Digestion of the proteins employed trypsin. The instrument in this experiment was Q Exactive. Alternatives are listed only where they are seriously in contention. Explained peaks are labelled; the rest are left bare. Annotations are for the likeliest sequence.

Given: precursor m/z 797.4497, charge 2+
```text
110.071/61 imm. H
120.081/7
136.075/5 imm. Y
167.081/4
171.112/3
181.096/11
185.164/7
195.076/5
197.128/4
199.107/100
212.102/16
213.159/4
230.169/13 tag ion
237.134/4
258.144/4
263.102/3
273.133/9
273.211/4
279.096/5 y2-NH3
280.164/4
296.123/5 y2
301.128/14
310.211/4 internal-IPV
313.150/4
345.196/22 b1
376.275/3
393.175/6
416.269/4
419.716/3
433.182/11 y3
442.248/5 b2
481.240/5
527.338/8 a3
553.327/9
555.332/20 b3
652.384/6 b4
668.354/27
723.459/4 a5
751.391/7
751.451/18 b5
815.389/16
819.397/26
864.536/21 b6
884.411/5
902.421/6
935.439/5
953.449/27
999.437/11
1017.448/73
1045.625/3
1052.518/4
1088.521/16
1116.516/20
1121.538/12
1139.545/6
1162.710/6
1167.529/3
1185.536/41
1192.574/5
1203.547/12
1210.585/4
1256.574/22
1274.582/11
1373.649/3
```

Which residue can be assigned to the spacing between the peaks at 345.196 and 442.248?
Peak-to-peak difference 97.052; matches proline (P), residue mass 97.053.

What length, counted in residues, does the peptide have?
Peptide length = 12 residues.

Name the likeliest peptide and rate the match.
[TMT6plex]-DPIPVLPTVHYN
Est. probability: 0.99

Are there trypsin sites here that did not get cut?
None.

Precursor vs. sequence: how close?
The calculated value is m/z 797.4455, and the resulting error is +5.2 ppm.

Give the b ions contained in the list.
b1, b2, b3, b4, b5 and b6.

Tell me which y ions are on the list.
y2 and y3.